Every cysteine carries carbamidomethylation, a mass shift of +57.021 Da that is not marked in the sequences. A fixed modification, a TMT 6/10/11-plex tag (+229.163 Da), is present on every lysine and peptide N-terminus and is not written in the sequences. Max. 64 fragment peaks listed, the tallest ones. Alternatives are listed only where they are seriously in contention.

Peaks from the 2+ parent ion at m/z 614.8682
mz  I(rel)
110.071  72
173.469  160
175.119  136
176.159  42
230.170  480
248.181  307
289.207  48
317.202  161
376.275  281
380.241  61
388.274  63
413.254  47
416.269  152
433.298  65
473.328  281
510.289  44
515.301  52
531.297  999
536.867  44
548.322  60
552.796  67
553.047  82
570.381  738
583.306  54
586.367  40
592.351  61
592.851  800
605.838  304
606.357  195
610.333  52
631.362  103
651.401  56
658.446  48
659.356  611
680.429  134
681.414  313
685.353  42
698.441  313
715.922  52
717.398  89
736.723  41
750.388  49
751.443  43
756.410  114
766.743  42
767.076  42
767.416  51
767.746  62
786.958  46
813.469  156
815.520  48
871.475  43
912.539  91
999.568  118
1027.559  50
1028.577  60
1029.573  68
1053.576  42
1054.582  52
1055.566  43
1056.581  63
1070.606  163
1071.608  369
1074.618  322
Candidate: SVDQPPK (very strong)
Mods: only the fixed ones
Calculated mass: 1227.7229 Da
Precursor neutral mass: 1227.722 Da
Stretches of unproven order: none
Peak identities:
m/z 230.17: tag ion
m/z 289.21: a1
m/z 317.20: b1
m/z 376.28: y1
m/z 388.27: a2
m/z 416.27: b2
m/z 473.33: y2
m/z 531.30: b3
m/z 570.38: y3
m/z 606.36: prec-NH3++
m/z 631.36: a4
m/z 659.36: b4
m/z 680.43: y4-H2O
m/z 681.41: y4-NH3
m/z 698.44: y4
m/z 756.41: b5
m/z 813.47: y5
m/z 912.54: y6

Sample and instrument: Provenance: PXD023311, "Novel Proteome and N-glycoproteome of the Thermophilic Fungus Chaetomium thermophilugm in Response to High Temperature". Organism: Thermochaetoides thermophila. Recorded for this sample: strain: CGMCC 3.17990; material: mycelium; medium: CCM medium; time: 3 days growth; temperature: 30, 50 and 55 °C mixed in one TMT set; fraction: 15. Protein digestion was performed with trypsin. The instrument was Q Exactive Plus, and the fragmentation method was HCD.